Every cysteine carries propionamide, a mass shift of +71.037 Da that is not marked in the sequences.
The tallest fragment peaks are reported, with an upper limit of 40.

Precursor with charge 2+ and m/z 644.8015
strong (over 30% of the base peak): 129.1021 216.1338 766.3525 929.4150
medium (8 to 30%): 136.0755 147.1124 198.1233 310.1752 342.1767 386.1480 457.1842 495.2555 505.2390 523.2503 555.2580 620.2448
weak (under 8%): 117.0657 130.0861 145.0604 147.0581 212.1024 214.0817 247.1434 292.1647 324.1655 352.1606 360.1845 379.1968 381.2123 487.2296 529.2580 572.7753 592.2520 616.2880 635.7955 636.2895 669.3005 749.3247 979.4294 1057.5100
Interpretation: GSSKYPNCAYK (99%)
Modifications: only the fixed ones | Chemical formula: C56H85N15O18S | Calculated monoisotopic mass: 1287.5918 Da | Error: -2.6 ppm | Bond coverage: 10 of 10 | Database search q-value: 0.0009 | Protein match: Ribonuclease pancreatic (RNASE1, P61823) | Location: 114-124 | Organism: Bos taurus | Peptide ends: one end was not made by the enzyme
Peak labels: y1 +K at 147.1124, y2 +Y at 310.1752, y3 +A at 381.2123, y4 +C at 555.2580, y5 +N at 669.3005, y6 +P at 766.3525, y7 +Y at 929.4150, y8 +K at 1057.5100, y8 2+ at 529.2580, y9 2+ +S at 572.7753, y10 2+ +S at 616.2880, b2 +GS at 145.0604, b4 +SK at 360.1845, b5 +Y at 523.2503, b9 at 979.4294, y1-H2O at 129.1021, y1-NH3 at 130.0861, y2-H2O at 292.1647, y6-NH3 at 749.3247, b3-H2O at 214.0817, b4-H2O at 342.1767, b5-H2O at 505.2390, a2 at 117.0657, a5 at 495.2555, p-H2O 2+ at 635.7955, p-NH3 2+ at 636.2895, internal SK-H2O at 198.1233, internal PN at 212.1024, internal SK at 216.1338, internal SKY at 379.1968, internal PNC at 386.1480, internal PNCA at 457.1842, internal PNCAY at 620.2448, imm Y at 136.0755

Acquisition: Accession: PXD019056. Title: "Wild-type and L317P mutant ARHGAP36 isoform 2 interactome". The origin of the sample is Mus musculus. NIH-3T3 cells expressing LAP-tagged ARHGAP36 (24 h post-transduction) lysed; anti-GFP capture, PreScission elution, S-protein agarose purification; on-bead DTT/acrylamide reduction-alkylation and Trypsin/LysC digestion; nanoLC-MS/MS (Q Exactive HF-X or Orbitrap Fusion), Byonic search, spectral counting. Sample conditions: strain: NIH-3T3; material: fibroblast cells; treatment: retroviral transduction of ARHGAP36-LAP; time: 24 hours after transduction; medium: DMEM with 10% calf serum; extract: LAP tandem affinity purification (anti-GFP and S-protein beads), on-bead digest. The digestion used trypsin.